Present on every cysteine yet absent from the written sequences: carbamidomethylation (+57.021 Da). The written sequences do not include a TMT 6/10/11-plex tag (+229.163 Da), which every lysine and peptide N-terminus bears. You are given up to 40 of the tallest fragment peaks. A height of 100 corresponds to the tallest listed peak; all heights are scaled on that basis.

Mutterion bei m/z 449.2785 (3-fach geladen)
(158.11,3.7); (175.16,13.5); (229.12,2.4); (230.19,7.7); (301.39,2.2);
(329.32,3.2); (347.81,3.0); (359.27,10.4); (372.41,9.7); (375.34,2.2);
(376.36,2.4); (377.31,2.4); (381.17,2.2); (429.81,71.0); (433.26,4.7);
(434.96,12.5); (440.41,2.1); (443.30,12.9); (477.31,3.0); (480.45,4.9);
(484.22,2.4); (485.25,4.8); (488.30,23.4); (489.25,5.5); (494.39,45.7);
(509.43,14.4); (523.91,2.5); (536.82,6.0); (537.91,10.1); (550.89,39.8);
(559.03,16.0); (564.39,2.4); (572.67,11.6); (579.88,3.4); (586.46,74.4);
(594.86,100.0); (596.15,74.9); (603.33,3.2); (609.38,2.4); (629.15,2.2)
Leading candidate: VGKDELAR, probability 99%
Mods: only the fixed ones
Mass error: +0.4 ppm
Intensity explained: 54%
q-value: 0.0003
Source protein: IST1 (PAPYR_4183, A0ABQ8UMU4)
Explained peaks:
(158.11,3.7) y1-NH3; (175.16,13.5) y1; (229.12,2.4) y2-NH3; (230.19,7.7) none; (301.39,2.2) none;
(329.32,3.2) b1; (347.81,3.0) none; (359.27,10.4) y3; (372.41,9.7) b3 2+; (375.34,2.2) none;
(376.36,2.4) none; (377.31,2.4) none; (381.17,2.2) none; (429.81,71.0) b4 2+; (433.26,4.7) none;
(434.96,12.5) none; (440.41,2.1) none; (443.30,12.9) precursor-H2O 3+; (477.31,3.0) none; (480.45,4.9) none;
(484.22,2.4) none; (485.25,4.8) none; (488.30,23.4) y4; (489.25,5.5) y4 13C; (494.39,45.7) b5 2+;
(509.43,14.4) y7 2+; (523.91,2.5) none; (536.82,6.0) none; (537.91,10.1) none; (550.89,39.8) b6 2+;
(559.03,16.0) none; (564.39,2.4) none; (572.67,11.6) none; (579.88,3.4) none; (586.46,74.4) b7 2+;
(594.86,100.0) none; (596.15,74.9) none; (603.33,3.2) y5; (609.38,2.4) none; (629.15,2.2) none

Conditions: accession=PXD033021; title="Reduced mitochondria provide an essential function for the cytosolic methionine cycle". The sample originates from Paratrimastix pyriformis. Sample details: material: cells; tmt channels: differential centrifugation subcellular fractions (LOPIT). Digest: trypsin. Instrument = Orbitrap Fusion; fragmentation = CID. MS2 resolution: low (0.5 m/z tolerance).